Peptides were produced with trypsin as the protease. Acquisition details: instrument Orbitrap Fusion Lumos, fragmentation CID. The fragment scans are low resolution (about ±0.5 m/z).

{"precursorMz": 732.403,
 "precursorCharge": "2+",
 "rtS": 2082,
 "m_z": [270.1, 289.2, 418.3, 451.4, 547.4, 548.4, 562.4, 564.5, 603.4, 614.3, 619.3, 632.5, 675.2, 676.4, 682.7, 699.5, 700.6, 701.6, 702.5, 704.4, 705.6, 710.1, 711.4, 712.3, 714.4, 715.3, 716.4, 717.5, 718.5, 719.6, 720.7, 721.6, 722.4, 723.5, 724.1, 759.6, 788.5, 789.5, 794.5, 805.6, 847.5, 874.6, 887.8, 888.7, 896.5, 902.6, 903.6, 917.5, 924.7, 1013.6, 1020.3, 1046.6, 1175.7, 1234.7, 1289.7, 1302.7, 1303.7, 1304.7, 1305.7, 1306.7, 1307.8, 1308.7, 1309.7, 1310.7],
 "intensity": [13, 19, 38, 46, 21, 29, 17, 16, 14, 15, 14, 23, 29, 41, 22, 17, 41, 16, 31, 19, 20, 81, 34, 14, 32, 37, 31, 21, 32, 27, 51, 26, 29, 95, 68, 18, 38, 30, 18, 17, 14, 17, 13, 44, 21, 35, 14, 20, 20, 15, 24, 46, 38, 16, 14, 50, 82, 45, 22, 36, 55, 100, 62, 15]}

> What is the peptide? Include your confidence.
(+304.21)-IEELLSGENR
Chance of being right: 99%

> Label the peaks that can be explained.
723.5 precursor-H2O 2+; 1046.6 y9; 676.4 b3; 418.3 b1 or y3; 1175.7 b8; 788.5 y7; 902.6 b5; 789.5 b4; 547.4 b2; 917.5 y8; 289.2 y2; 562.4 y5; 1289.7 b9; 903.6 b5 isotope

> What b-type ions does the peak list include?
b2, b3, b4, b5, b8 and b9.

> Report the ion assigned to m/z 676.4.
Identity of m/z 676.4: b3 - the first 3 residues (IEE), charge 1+.

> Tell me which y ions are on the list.
y2, y5, y7, y8 and y9.

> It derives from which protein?
Probable ATP-dependent RNA helicase DDX56 (DDX56, Q9NY93), residues 400 to 409.